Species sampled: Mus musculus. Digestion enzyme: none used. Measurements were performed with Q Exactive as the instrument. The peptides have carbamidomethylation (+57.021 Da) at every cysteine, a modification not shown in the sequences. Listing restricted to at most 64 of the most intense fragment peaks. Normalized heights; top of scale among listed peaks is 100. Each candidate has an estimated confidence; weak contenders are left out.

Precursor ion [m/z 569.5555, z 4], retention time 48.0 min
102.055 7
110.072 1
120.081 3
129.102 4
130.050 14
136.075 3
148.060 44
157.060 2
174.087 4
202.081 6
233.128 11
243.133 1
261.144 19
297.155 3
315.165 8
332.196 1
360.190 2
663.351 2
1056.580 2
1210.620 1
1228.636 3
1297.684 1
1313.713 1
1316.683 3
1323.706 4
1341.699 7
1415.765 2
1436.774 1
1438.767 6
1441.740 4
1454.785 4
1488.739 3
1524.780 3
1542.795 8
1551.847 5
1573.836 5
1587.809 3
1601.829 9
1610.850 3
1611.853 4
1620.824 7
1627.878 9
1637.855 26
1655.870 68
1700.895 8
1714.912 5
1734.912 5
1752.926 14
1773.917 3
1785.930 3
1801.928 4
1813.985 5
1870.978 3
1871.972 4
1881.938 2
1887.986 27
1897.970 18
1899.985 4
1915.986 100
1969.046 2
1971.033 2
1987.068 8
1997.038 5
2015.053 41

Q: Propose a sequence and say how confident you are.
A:
1. NSIIGDHKRWPHTIPYVLE (0.99)

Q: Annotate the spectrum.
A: y1 (148.060), y2 (261.144), b2 (202.081), b3 (315.165), b12 (1441.740), b13 (1542.795), b14 (1655.870), b15 (1752.926), b16 (1915.986), b17 (2015.053), y1-18 (130.050), y2-18 (243.133), b3-18 (297.155), b13-18 (1524.780), b14-18 (1637.855), b15-18 (1734.912), b16-18 (1897.970), b17-18 (1997.038), a2 (174.087), a14 (1627.878), a16 (1887.986), a17 (1987.068), internal PYV (360.190), immonium E (102.055), immonium H (110.072), immonium Y (136.075)

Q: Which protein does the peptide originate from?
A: Meprin A subunit beta (Mep1b, Q61847), residues 63 to 81.

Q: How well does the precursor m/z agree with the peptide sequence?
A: m/z calculated: 569.5550. Resulting error: +0.9 ppm.